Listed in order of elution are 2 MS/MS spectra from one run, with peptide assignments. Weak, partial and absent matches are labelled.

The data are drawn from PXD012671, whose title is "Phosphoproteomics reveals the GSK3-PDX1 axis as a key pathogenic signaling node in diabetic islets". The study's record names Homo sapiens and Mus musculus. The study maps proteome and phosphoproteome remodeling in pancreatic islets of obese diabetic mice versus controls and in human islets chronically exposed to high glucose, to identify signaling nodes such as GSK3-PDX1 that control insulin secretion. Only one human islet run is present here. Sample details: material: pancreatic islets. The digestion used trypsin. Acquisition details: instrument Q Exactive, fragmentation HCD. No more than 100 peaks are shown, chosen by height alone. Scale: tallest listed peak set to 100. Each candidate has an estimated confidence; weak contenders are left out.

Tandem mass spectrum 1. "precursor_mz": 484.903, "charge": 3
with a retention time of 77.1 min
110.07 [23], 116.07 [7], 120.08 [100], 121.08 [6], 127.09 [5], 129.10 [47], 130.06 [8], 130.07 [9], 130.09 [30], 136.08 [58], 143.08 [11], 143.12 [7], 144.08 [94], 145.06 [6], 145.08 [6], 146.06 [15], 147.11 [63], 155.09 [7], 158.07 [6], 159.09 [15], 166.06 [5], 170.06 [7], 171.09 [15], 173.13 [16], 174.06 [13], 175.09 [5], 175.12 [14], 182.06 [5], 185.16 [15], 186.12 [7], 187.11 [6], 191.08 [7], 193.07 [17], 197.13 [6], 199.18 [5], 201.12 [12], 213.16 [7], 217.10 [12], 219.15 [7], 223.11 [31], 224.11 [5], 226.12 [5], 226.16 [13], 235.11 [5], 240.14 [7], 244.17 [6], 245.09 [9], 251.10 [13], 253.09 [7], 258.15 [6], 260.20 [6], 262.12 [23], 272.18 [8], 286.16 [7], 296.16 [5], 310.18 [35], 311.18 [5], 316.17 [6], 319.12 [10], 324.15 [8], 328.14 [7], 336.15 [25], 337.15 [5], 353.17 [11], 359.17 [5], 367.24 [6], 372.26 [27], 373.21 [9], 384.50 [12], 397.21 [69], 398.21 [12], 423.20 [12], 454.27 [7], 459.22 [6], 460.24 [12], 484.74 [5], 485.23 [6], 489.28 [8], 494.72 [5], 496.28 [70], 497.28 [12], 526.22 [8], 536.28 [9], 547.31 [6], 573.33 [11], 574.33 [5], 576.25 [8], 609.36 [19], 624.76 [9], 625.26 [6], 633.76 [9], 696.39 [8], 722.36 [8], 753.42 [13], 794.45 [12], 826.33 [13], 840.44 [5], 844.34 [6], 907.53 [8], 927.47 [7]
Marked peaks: 147.11 y1, 310.18 y2, 397.21 y3, 496.28 y4, 609.36 y5, 696.39 y6, 753.42 y7, 840.44 y8, 927.47 y9, 324.15 b2, 526.22 b3, 844.34 b7, 129.10 y1-H2O, 130.09 y1-NH3, 826.33 b7-H2O, 240.14 internal GSL-H2O, 258.15 internal GSL, 110.07 imm H, 136.08 imm Y, 159.09 imm W, 311.18 y2 isotope, 398.21 y3 isotope, 497.28 y4 isotope
Peptide call: WHW[Oxidation]SSGSLVSYK, more likely than not, 70%

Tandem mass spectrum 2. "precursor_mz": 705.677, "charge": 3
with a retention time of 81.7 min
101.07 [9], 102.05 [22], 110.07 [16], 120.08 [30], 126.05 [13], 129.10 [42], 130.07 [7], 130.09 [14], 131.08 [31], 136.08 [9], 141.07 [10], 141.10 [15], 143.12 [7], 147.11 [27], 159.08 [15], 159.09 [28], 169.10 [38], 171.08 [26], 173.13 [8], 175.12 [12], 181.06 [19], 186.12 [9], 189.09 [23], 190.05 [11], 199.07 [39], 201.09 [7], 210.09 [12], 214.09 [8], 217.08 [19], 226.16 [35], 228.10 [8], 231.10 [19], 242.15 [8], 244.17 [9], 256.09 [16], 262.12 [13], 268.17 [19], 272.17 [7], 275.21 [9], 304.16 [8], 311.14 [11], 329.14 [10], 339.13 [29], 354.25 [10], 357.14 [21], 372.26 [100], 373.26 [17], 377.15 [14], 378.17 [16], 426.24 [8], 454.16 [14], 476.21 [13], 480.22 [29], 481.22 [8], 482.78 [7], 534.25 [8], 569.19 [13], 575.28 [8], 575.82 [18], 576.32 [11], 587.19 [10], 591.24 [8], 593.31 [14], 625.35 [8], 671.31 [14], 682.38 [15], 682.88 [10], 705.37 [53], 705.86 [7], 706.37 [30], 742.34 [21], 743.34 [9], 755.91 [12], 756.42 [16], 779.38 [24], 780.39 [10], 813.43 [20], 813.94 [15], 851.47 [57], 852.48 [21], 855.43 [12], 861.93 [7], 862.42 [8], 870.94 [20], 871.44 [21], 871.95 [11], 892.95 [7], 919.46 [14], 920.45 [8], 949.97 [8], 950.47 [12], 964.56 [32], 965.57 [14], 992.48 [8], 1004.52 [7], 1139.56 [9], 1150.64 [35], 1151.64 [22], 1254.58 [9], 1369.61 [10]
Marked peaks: 147.11 y1, 275.21 y2, 372.26 y3, 851.47 y7, 426.24 y7^2+, 964.56 y8, 482.78 y8^2+, 1150.64 y9, 575.82 y9^2+, 625.35 y10^2+, 682.38 y11^2+, 755.91 y12^2+, 813.43 y13^2+, 870.94 y14^2+, 949.97 y16^2+, 217.08 b2, 129.10 y1-H2O, 130.09 y1-NH3, 354.25 y3-H2O, 861.93 y14-H2O^2+, 862.42 y14-NH3^2+, 199.07 b2-H2O, 256.09 b3-H2O, 357.14 b4-H2O, 587.19 b6-H2O, 102.05 a1, 189.09 a2, 131.08 internal GT-CO, 141.07 internal GT-H2O, 159.08 internal GT, 226.16 internal PK, 262.12 internal FN, 377.15 internal DFN, 480.22 internal GLH[Carbamidomethyl]D, 110.07 imm H, 120.08 imm F, 159.09 imm W, 373.26 y3 isotope, 481.22 internal GLH[Carbamidomethyl]D isotope, 576.32 y9^2+ isotope, 682.88 y11^2+ isotope, 852.48 y7 isotope, 871.44 y14^2+ isotope, 871.95 y14^2+ 2nd isotope, 950.47 y16^2+ isotope, 965.57 y8 isotope, 1151.64 y9 isotope
Peptide call: ESGTDDFNVWIGLH[Carbamidomethyl]DPKK, more likely than not, 65%; alternatively ESGTDDFNVWIGLHD[Carbamidomethyl]PKK, less likely, 5%